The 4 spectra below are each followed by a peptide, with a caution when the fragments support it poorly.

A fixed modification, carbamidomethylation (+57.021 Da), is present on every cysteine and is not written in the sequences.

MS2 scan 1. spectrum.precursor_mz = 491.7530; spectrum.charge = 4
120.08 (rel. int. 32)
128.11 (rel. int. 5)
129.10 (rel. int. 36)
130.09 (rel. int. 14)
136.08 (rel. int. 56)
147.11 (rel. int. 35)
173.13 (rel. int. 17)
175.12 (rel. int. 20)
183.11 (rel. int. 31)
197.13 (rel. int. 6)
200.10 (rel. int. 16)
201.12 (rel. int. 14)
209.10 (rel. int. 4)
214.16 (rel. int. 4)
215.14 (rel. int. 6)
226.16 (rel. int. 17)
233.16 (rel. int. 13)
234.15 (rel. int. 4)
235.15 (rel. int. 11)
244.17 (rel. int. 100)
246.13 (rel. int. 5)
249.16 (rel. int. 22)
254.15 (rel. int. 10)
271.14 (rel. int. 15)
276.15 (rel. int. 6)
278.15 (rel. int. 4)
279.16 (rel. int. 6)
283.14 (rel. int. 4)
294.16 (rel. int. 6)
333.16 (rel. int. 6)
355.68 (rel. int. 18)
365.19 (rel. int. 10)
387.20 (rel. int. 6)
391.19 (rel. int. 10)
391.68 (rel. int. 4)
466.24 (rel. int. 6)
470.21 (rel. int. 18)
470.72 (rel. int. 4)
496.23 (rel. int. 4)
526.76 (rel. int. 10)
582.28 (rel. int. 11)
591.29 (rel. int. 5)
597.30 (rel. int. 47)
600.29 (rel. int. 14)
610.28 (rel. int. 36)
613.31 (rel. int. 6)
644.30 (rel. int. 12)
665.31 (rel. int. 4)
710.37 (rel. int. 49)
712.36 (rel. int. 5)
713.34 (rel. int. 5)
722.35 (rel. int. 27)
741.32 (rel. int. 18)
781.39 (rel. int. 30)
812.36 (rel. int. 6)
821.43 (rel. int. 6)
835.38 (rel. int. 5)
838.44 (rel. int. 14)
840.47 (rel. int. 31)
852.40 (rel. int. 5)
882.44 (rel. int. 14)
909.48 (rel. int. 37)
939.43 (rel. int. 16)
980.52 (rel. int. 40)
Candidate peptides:
1. GVHAMGGMAAQIPIRDDPK (very strong, 99%)
Molecular formula: C83H138N26O25S2
Stretches of unproven order: G1-H3, A10-I12, P13-D17
Fragment annotation:
- y1, 147.11
- y2, 244.17
- y7, 840.47
- b3, 294.16
- b4, 365.19
- b5, 496.23
- b7, 610.28
- b8, 741.32
- b9, 812.36
- y1-NH3, 130.09
- y2-H2O, 226.16
- b3-H2O, 276.15
- b17-NH3 2+, 852.40
- a2, 129.10
- a7, 582.28
- internal-AAQ, 271.14
- internal-PIRDD, 597.30

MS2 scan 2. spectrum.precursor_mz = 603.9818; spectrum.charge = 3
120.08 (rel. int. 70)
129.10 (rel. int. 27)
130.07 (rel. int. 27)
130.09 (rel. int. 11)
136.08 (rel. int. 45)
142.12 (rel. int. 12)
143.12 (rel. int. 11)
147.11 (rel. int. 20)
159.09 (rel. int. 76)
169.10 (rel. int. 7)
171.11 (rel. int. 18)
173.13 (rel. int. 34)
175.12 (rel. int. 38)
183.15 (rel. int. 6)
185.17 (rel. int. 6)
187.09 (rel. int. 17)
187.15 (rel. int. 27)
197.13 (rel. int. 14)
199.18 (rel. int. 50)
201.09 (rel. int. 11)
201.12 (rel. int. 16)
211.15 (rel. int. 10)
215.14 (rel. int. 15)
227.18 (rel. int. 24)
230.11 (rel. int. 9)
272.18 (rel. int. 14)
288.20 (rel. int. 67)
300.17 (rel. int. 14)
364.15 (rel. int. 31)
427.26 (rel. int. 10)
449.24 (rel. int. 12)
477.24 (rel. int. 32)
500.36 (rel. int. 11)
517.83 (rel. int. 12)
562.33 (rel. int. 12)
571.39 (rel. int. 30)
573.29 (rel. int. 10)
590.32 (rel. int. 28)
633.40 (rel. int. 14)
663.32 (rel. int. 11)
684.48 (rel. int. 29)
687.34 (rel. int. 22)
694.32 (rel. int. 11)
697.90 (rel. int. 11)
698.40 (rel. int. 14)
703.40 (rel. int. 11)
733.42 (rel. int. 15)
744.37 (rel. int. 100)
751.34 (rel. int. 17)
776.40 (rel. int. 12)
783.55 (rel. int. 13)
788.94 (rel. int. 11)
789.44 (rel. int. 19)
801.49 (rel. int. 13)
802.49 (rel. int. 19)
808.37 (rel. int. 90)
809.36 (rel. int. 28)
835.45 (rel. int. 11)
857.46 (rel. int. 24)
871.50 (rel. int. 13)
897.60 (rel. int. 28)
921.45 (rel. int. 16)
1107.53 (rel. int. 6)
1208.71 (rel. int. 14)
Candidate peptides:
1. IIAEYIWIGGSGM[Oxidation]DIR (very strong, 99%)
Molecular formula: C82H128N20O24S
Stretches of unproven order: A3-E4, S11-D14
Fragment annotation:
- y1, 175.12
- y2, 288.20
- y6, 694.32
- y7, 751.34
- y8, 808.37
- y9, 921.45
- y10, 1107.53
- b2, 227.18
- b4, 427.26
- b5, 590.32
- b6, 703.40
- y7-CH4SO, 687.34
- y8-CH4SO, 744.37
- y9-CH4SO, 857.46
- a2, 199.18
- a5, 562.33
- internal-AEY, 364.15
- internal-IAEY, 477.24
- Imm-Y, 136.08
- Imm-W, 159.09

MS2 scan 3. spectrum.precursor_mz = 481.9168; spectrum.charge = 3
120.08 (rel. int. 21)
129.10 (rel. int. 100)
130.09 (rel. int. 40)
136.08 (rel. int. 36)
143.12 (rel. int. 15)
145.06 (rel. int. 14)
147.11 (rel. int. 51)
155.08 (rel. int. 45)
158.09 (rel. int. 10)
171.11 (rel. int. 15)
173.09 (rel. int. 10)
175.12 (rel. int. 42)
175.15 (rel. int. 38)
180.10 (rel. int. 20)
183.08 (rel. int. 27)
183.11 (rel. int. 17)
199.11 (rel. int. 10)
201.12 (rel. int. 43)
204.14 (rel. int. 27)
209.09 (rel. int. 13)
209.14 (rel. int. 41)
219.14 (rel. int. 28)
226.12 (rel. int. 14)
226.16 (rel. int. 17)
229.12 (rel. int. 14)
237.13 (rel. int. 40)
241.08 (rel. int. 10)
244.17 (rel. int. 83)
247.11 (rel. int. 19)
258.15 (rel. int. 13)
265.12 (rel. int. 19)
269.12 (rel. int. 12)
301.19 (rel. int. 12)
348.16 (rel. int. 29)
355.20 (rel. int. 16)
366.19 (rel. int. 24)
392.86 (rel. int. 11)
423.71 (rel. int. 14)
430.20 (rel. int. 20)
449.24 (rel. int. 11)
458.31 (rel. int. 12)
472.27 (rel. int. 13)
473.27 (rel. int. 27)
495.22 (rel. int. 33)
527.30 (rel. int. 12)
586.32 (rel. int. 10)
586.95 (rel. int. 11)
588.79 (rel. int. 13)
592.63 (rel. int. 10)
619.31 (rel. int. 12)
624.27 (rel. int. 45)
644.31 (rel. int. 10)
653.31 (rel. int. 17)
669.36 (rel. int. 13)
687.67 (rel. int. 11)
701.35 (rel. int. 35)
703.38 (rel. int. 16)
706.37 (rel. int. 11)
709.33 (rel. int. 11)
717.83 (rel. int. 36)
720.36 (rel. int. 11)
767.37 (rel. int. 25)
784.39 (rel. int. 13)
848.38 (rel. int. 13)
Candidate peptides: unidentified

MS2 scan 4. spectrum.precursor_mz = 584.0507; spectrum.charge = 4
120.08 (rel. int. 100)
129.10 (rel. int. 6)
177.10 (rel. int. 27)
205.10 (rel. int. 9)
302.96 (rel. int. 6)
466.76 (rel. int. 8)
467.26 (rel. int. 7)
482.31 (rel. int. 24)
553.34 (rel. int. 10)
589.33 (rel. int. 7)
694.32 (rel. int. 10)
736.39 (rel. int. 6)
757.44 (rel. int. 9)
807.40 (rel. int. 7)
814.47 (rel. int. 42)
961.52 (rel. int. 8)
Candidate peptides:
1. VDGHDLGLFAIFDGHLGHDVAK (weak, 60%)
2. other (weak, 40%)
Fragment annotation:
- y9 2+, 467.26
- b4 2+, 205.10
- b7, 694.32
- b8, 807.40
- y1-H2O, 129.10
- Imm-F, 120.08

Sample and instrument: The sample under study is from Arabidopsis thaliana. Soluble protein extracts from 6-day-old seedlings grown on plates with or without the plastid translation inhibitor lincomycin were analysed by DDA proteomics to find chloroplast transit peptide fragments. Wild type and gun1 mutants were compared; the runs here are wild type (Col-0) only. Proteolysis: trypsin. Tandem mass spectra were obtained on Q Exactive.